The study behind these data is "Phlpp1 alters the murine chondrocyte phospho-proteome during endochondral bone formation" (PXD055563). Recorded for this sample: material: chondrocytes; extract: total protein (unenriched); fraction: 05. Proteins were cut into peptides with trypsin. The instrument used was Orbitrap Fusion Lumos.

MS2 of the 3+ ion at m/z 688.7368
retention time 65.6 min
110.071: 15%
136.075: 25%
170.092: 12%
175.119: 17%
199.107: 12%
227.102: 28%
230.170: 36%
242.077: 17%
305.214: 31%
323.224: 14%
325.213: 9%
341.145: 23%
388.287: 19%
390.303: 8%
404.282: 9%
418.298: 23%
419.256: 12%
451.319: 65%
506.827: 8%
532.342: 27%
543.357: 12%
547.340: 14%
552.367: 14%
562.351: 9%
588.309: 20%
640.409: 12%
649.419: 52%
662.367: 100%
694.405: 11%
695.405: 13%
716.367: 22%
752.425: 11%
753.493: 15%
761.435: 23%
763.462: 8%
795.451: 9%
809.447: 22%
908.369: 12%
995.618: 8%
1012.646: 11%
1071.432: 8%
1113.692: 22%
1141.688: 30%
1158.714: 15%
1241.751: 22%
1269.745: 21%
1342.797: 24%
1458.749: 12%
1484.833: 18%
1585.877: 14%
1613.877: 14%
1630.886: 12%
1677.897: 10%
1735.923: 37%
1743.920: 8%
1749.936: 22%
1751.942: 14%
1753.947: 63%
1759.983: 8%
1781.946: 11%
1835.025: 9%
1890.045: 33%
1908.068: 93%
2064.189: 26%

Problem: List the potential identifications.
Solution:
- [+304.2071]-VRPLLEEQTNEK[+304.2071], probability 99%

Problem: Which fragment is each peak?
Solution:
- y1, 451.32
- tag ion, 305.21
- b7, 1141.69
- prec, 2064.19
- a8, 1241.75
- a7, 1113.69
- b8, 1269.75
- b10, 1484.83
- b4-NH3, 753.49
- b11, 1613.88
- a11, 1585.88
- b3-NH3, 640.41
- b2-NH3, 543.36
- b6, 1012.65
- y3, 694.41
- y2-H2O, 562.35
- y4, 795.45
- b1, 404.28
- b6 2+, 506.83
- b6-NH3, 995.62

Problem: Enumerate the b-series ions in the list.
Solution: b1, b6, b7, b8, b10 and b11.